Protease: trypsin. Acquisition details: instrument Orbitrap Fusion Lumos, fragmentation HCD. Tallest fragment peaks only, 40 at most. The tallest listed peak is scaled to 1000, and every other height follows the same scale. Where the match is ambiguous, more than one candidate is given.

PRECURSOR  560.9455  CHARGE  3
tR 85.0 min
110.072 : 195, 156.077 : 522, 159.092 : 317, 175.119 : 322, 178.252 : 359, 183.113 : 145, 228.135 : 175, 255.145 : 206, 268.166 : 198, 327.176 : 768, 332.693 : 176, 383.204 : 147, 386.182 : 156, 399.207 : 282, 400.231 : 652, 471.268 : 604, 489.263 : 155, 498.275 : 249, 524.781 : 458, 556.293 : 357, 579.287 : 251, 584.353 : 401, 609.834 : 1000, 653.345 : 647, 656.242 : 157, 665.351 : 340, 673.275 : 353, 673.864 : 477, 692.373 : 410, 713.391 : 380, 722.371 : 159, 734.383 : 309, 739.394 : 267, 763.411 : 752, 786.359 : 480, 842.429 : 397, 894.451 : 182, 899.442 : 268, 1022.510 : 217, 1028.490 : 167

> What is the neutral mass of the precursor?
(m/z − 1.00728) × 3 = 1679.815 Da.

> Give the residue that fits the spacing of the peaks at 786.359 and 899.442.
The gap equals 113.083 and corresponds to leucine or isoleucine (L/I), which has a residue mass of 113.084.

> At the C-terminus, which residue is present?
H = histidine.

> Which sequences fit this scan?
WAYHDILEPGIMVH (0.99)

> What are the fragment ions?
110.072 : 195 [immonium H], 156.077 : 522 [y1], 159.092 : 317 [immonium W], 175.119 : 322 [?], 178.252 : 359 [?], 183.113 : 145 [?], 228.135 : 175 [?], 255.145 : 206 [y2], 268.166 : 198 [int. PGI], 327.176 : 768 [y6²⁺], 332.693 : 176 [?], 383.204 : 147 [?], 386.182 : 156 [y3], 399.207 : 282 [int. PGIM], 400.231 : 652 [?], 471.268 : 604 [?], 489.263 : 155 [?], 498.275 : 249 [int. PGIMV], 524.781 : 458 [?], 556.293 : 357 [y5], 579.287 : 251 [?], 584.353 : 401 [?], 609.834 : 1000 [?], 653.345 : 647 [y6], 656.242 : 157 [?], 665.351 : 340 [?], 673.275 : 353 [b5], 673.864 : 477 [?], 692.373 : 410 [?], 713.391 : 380 [?], 722.371 : 159 [?], 734.383 : 309 [?], 739.394 : 267 [?], 763.411 : 752 [?], 786.359 : 480 [b6], 842.429 : 397 [?], 894.451 : 182 [?], 899.442 : 268 [b7], 1022.510 : 217 [?], 1028.490 : 167 [b8]

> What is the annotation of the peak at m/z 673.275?
m/z 673.275 = b5; the first 5 residues (WAYHD), charge 1+.